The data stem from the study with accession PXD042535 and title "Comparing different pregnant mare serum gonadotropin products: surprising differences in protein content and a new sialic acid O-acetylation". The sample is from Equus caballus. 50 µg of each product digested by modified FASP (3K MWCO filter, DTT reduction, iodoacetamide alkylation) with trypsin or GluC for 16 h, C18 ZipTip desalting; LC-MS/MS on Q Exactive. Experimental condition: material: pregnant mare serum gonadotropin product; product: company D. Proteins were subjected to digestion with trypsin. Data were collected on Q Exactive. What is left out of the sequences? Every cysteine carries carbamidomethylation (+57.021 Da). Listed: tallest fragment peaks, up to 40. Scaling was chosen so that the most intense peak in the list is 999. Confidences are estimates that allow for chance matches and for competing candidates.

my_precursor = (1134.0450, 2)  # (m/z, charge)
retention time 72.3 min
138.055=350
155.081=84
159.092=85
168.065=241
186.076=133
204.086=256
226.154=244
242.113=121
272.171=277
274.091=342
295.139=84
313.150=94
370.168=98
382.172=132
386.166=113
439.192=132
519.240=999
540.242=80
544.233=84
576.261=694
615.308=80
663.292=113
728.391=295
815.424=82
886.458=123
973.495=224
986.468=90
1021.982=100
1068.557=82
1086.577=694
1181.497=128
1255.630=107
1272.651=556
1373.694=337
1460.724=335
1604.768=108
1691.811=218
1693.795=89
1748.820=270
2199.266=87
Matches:
  KPGSSGTLSASIWTSGSSGPGSAST (prob. 0.99)
Precursor mass error: +1.8 ppm; Bond coverage: 13 of 24; Observed mass: 2266.075 Da; Order not shown by the fragments: K1-P2, G3-T7, G16-S17, P20-T25
Peak annotations:
  155.081 internal PG
  159.092 imm W
  226.154 b2
  242.113 internal PGS
  313.150 internal PGSA
  386.166 internal PGSSG
  519.240 y6
  576.261 y7
  615.308 b7
  663.292 y8
  728.391 b8
  815.424 b9
  886.458 b10
  973.495 b11
  986.468 b22-H2O++
  1021.982 b23-H2O++
  1068.557 b12-H2O
  1086.577 b12
  1181.497 y13
  1255.630 b13-NH3
  1272.651 b13
  1373.694 b14
  1460.724 b15
  1604.768 b17
  1691.811 b18
  1748.820 b19